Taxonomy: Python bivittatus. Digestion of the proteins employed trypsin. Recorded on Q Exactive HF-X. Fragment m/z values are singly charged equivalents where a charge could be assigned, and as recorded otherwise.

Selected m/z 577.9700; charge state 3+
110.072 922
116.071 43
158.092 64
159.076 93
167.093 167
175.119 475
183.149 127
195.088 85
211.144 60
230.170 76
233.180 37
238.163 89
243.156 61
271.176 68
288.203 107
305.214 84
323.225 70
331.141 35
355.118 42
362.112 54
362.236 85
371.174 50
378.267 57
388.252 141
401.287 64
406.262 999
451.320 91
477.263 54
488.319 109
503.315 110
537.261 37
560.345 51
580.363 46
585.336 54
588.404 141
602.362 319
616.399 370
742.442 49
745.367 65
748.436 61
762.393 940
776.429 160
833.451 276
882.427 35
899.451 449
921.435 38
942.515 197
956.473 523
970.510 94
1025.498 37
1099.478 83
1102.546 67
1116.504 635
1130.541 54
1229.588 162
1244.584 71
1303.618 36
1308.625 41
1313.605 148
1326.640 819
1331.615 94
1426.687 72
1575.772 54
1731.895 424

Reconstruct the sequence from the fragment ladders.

The precursor appears at m/z 577.9700 with charge 3+; its neutral mass is 1730.888 Da.

y series, read from the C-terminus, beginning at water plus a proton (19.018):
y1 175.119: +156.101 = R
y2 288.203: +113.084 = L/I
y3 401.287: +113.084 = L/I
y4 488.319: +87.032 = S
y5 602.362: +114.043 = N
y6 762.393: +160.031 = C(+57.02)
y7 899.451: +137.058 = H
y8 956.473: +57.022 = G
y9 1116.504: +160.031 = C(+57.02)
y10 1229.588: +113.084 = L/I
y11 1326.640: +97.052 = P
Difference between MH+ and the last y ion: 405.26 = T with the terminal +304.21

b ladder, starting at 1.007 for a proton, read from the N-terminus:
b1 406.262: +405.255 = T with the terminal +304.21
b2 503.315: +97.053 = P
b3 616.399: +113.084 = L/I
b4 776.429: +160.030 = C(+57.02)
b5 833.451: +57.022 = G
b6 970.510: +137.059 = H
b7 1130.541: +160.031 = C(+57.02)
b8 1244.584: +114.043 = N
b9 1331.615: +87.031 = S
Delta (MH+ - H2O - last b): 382.27 = a gap of unknown composition

The spectrum matches (tmtpro)-TPLC(cam)GHC(cam)NSIIR, whose calculated mass is 1730.888 Da. The mass differences alone cannot distinguish L from I.

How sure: very high, 99%
Explained peaks:
- 110.072: imm H
- 158.092: y1-17
- 167.093: int(GH-28)
- 175.119: y1
- 183.149: int(PL-28)
- 195.088: int(GH)
- 211.144: int(PL)
- 271.176: y2-17
- 288.203: y2
- 305.214: tag ion
- 331.141: int(LC(cam)G)
- 355.118: int(C(cam)GH)
- 362.112: int(C(cam)NS)
- 371.174: int(PLC(cam))
- 378.267: a1
- 401.287: y3
- 406.262: b1
- 488.319: y4
- 503.315: b2
- 585.336: y5-17
- 588.404: a3
- 602.362: y5
- 616.399: b3
- 745.367: y6-17
- 748.436: a4
- 762.393: y6
- 776.429: b4
- 833.451: b5
- 882.427: y7-17
- 899.451: y7
- 942.515: a6
- 956.473: y8
- 970.510: b6
- 1099.478: y9-17
- 1102.546: a7
- 1116.504: y9
- 1130.541: b7
- 1229.588: y10
- 1244.584: b8
- 1303.618: a9
- 1308.625: y11-18
- 1313.605: b9-18
- 1326.640: y11
- 1331.615: b9
- 1426.687: b10-18
- 1731.895: p